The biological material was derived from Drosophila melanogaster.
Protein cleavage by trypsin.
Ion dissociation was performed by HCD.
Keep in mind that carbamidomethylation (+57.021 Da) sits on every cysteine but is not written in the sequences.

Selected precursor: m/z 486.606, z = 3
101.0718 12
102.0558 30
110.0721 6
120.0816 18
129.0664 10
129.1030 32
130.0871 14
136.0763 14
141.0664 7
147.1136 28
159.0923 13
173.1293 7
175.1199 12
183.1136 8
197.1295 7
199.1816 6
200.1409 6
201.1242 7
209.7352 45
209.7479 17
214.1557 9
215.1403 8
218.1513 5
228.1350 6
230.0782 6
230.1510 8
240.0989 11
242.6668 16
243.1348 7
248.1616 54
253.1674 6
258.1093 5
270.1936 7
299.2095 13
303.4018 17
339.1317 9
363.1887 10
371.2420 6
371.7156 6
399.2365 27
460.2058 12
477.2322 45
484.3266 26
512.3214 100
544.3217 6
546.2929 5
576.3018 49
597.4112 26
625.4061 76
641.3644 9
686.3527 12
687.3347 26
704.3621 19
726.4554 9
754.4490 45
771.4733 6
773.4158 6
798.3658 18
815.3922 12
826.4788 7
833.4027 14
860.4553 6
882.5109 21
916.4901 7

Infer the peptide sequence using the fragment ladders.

The precursor m/z of 486.606 at charge 3+ translates to a neutral mass of 1456.796 Da.

Starting from water plus a proton (19.018), the y series reads from the C-terminus:
y1 147.1136: +128.0958 = K
y2 248.1616: +101.0480 = T
y3 363.1887: +115.0271 = D
y4 477.2322: +114.0435 = N
y5 576.3018: +99.0696 = V
y6 704.3621: +128.0603 = Q
y7 833.4027: +129.0406 = E
MH+ - last y ion: 624.40 = a gap (residues unknown)

The b series goes from the N-terminus, and its starting value is a proton (1.007):
b2 270.1936: +269.1863 = a gap consistent with L/I + R
b3 399.2365: +129.0429 = E
b4 512.3214: +113.0849 = L/I
b5 625.4061: +113.0847 = L/I
b6 754.4490: +129.0429 = E
b7 882.5109: +128.0619 = Q

From these steps alone: [gap 269.1863]ELLEQVNDTK. Any L could be I.

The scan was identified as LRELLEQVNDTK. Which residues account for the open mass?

LR accounts for the 269.1863 gap (calc. 269.185).
Total: 1456.789 Da calculated, 1456.796 Da from the precursor.

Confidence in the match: secure, 99%
Peak assignments: 147.1136 = y1; 248.1616 = y2; 363.1887 = y3; 477.2322 = y4; 576.3018 = y5; 704.3621 = y6; 833.4027 = y7; 270.1936 = b2; 399.2365 = b3; 512.3214 = b4; 625.4061 = b5; 754.4490 = b6; 882.5109 = b7; 129.1030 = y1-H2O; 130.0871 = y1-NH3; 230.1510 = y2-H2O; 460.2058 = y4-NH3; 686.3527 = y6-H2O; 687.3347 = y6-NH3; 815.3922 = y7-H2O; 253.1674 = b2-NH3; 371.2420 = a3; 484.3266 = a4; 597.4112 = a5; 726.4554 = a6; 200.1409 = internal-QV-CO; 215.1403 = internal-EL-CO; 228.1350 = internal-QV; 230.0782 = internal-ND; 240.0989 = internal-EQ-H2O; 243.1348 = internal-EL; 258.1093 = internal-EQ; 101.0718 = imm. Q; 102.0558 = imm. E